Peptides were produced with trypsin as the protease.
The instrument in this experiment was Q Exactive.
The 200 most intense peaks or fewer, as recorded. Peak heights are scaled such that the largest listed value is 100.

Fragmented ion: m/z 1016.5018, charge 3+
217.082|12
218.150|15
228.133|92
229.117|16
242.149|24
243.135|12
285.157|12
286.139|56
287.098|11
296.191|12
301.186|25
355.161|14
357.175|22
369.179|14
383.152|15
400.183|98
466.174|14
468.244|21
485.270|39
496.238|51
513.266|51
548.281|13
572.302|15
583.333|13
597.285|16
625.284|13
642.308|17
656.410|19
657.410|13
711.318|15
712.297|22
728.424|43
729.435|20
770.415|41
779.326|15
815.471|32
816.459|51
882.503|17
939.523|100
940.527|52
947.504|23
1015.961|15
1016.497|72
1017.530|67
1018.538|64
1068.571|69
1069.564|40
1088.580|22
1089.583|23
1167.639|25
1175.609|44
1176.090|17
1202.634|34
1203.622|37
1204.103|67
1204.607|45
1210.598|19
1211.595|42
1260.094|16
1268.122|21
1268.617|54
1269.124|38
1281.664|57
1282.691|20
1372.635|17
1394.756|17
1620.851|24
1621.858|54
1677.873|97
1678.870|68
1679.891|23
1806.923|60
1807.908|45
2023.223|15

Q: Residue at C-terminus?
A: K, lysine.

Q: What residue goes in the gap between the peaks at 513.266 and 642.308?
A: The peaks are 129.042 apart, matching glutamate (E) with residue mass 129.043.

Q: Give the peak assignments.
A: y10 (939.523), b4 (400.183), y17 (1677.873), int(IN) (228.133), p^3+ (1016.497), y11 (1068.571), y17 isotope (1678.870), y18 (1806.923), y13 (1281.664), b3 (286.139), y25^2+ isotope (1268.617), y10 isotope (940.527), b5-17 (496.238), b5 (513.266), a5 (485.270), y25^2+ 2nd isotope (1269.124), y12 (1167.639), y3 (301.186), y16 (1620.851), int(NIE) (357.175), y25^2+ (1268.122), y7 (656.410), y9 (882.503), y14 (1394.756), b6 (642.308), int(DI) (229.117), b4-17 (383.152), b6-17 (625.284), y7 isotope (657.410), int(IE) (243.135)

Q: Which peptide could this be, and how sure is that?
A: GDINIEGPSMNIEGPELNVEGPEGGLKGPK, almost certain, 99%

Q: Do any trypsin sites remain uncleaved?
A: The peptide has 1, after K27.

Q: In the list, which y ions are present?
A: y3, y7, y9, y10, y11, y12, y13, y14, y16, y17, y18 and y25.

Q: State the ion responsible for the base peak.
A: Ion: y10. m/z: 939.523. Corresponds to the last 10 residues (GPEGGLKGPK), charge 1+.